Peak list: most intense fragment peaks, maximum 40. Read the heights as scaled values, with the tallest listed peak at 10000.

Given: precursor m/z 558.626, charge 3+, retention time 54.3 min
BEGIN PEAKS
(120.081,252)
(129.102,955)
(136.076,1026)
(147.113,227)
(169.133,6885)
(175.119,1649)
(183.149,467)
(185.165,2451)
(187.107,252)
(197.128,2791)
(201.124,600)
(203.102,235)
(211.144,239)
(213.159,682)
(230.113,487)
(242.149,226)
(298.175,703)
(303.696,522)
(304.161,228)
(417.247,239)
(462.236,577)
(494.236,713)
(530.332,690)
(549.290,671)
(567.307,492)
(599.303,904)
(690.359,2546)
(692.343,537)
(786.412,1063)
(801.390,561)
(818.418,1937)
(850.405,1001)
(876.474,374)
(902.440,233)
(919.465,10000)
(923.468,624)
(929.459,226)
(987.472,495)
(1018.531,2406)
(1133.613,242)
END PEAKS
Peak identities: y1 (175.12), y6 (692.34), y8 (850.41), y9 (987.47), y9^2 (494.24), y11^2 (599.30), b2 (213.16), y8-64 (786.41), y9-64 (923.47), y9-64^2 (462.24), y11-64^2 (567.31), a2 (185.17), imm. Y (136.08)
Top hit: IVYTPLHGTGEM[+15.9949]LAR (highly likely)
Modifications: oxidation on M12
Share of listed intensity explained: 26%
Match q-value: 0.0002
Protein's organism: Streptococcus mutans
Measured neutral mass: 1672.856 Da
Stretches of unproven order: I1-V2, Y3-T4, P5-L6, G8-T9, G10-A14

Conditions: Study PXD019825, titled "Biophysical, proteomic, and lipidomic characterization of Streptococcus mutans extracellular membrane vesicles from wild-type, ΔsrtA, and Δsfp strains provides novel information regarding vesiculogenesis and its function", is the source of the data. The sample was obtained from Streptococcus mutans serotype C. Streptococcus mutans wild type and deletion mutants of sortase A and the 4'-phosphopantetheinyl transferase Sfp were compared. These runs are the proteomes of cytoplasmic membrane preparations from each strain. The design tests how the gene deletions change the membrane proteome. Sample details: material: cytoplasmic membrane; medium: Terleckyj defined medium; genotype: srtA deletion. Peptides were produced with trypsin as the protease. The measurements were made on Q Exactive HF.